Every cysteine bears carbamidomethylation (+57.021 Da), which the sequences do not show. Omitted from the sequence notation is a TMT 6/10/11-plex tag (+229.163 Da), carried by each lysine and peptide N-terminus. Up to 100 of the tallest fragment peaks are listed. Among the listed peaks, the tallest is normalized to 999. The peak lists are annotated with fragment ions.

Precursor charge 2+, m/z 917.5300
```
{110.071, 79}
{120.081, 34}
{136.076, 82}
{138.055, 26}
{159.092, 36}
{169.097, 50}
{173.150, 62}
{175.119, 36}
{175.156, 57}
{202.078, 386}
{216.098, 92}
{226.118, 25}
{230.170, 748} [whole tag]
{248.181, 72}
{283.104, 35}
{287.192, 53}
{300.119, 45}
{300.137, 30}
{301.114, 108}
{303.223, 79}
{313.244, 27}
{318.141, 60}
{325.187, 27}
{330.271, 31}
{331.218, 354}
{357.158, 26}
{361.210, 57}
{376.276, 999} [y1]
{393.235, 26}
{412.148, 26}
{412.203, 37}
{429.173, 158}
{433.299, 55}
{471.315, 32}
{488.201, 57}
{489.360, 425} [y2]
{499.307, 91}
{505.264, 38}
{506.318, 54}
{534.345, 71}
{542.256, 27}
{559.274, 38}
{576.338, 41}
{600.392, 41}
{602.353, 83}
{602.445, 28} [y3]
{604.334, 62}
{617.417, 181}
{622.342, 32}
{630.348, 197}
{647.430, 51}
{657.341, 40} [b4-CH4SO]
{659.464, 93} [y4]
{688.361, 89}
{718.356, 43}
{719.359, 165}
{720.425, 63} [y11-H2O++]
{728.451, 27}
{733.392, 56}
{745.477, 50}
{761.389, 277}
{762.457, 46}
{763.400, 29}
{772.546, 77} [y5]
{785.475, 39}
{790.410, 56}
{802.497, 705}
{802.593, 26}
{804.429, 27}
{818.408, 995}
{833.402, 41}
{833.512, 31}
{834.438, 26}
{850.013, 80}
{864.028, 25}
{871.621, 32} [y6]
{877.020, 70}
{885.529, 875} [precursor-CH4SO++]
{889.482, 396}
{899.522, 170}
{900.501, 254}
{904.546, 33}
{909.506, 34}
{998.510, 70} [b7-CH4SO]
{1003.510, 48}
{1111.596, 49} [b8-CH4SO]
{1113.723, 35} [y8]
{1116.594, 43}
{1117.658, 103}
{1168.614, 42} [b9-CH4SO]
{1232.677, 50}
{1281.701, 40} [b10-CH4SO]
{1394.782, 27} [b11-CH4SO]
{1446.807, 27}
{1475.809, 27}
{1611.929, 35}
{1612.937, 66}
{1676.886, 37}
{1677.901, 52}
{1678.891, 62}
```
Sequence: M[+15.9949]NTENQVLGLIK (98%)
Mods: oxidation on M1 | Formula: C74[13C]8H142N18[15N]2O24S | Share of listed intensity explained: 32% | Backbone bonds with an ion: 7 of 11 | Observed mass: 1833.045 Da | Stretches of unproven order: M1-E4, N5-Q6

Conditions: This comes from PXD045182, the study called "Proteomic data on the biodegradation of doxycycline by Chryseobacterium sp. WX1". This one is from Chryseobacterium sp. P567. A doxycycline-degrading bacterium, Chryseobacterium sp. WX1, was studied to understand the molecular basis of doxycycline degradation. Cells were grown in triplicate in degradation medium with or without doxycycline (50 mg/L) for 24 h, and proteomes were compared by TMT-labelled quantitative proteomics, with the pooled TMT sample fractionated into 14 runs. The sample: strain: WX1; material: cells; time: 24 h; medium: doxycycline degradation medium. Digested with trypsin. Instrument: Orbitrap Exploris 480 (fragmentation by HCD).